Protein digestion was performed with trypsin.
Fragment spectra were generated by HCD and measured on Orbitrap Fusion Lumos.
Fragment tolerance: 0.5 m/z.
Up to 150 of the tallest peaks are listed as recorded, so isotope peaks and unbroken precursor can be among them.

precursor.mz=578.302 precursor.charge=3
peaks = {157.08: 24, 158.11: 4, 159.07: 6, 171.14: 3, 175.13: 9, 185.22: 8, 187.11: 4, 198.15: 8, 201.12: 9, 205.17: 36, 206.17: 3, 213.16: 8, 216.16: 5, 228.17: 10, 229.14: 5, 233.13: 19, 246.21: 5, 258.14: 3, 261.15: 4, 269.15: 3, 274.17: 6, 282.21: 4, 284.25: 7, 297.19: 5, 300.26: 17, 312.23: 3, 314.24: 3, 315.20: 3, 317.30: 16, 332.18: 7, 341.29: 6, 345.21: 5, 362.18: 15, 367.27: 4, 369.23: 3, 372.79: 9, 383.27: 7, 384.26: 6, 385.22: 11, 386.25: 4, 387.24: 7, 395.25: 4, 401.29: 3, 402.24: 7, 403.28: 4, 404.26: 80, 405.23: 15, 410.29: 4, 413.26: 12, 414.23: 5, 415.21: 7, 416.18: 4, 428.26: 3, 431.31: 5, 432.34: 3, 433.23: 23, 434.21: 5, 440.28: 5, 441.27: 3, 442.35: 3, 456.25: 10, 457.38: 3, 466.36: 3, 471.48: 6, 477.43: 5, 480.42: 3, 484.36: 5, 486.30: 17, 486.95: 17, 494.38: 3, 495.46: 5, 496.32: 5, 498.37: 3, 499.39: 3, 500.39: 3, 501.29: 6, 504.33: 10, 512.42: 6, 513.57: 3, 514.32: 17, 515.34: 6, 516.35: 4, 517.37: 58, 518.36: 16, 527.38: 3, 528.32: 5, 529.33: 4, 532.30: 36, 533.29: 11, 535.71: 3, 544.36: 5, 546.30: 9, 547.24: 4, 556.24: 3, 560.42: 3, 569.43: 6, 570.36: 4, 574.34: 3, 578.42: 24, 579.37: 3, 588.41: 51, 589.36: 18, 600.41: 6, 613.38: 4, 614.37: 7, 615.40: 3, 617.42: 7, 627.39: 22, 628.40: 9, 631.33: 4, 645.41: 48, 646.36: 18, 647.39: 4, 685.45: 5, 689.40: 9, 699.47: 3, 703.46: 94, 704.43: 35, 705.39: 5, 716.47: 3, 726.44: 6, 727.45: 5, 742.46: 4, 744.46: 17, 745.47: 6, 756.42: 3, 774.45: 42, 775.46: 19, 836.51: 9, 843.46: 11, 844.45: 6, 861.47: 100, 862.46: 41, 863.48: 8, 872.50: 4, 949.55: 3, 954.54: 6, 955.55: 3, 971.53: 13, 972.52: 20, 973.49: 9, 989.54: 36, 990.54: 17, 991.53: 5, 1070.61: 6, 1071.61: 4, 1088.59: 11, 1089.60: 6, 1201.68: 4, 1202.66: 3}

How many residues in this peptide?
17 amino acid residues.

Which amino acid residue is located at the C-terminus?
Arginine (R)

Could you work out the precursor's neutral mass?
1731.884 Da, from (m/z − 1.00728) × 3.

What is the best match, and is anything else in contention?
TMEAVLVQSADAISAAR
Probability correct: 0.99

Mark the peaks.
y9 = 861.47 | y7 = 703.46 | y4 = 404.26 | y5 = 517.37 | y6 = 588.41 | b6 = 645.41 | y8 = 774.45 | y9 13C = 862.46 | y10 = 989.54 | a2 = 205.17 | b5 = 532.30 | y7 13C = 704.43 | y1-H2O = 157.08 | b4 = 433.23 | b6-H2O = 627.39 | y10-NH3 = 972.52 | b2 = 233.13 | y8 13C = 775.46 | y6 13C = 589.36 | b6 13C = 646.36 | y3-NH3 = 300.26 | b7 = 744.46 | y10-H2O^2 = 486.30 | b5-H2O = 514.32 | y10 13C = 990.54 | y5 13C = 518.36 | y3 = 317.30 | y4 13C = 405.23 | b3 = 362.18 | y10-H2O = 971.53 | y9-H2O = 843.46 | b5 13C = 533.29 | y11 = 1088.59 | y2-H2O = 228.17 | a5 = 504.33 | y10-NH3 13C = 973.49 | b6-H2O 13C = 628.40 | y1 = 175.13 | b7^2 = 372.79 | b4-H2O = 415.21 | b7 13C = 745.47 | b7-H2O = 726.44 | b5-H2O 13C = 515.34 | y11 13C = 1089.60 | y2 = 246.21 | b4 13C = 434.21 | y9^2 = 431.31 | y7-H2O = 685.45 | y12 = 1201.68 | b8 = 872.50 | y12 13C = 1202.66

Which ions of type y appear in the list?
y1, y2, y3, y4, y5, y6, y7, y8, y9, y10, y11 and y12.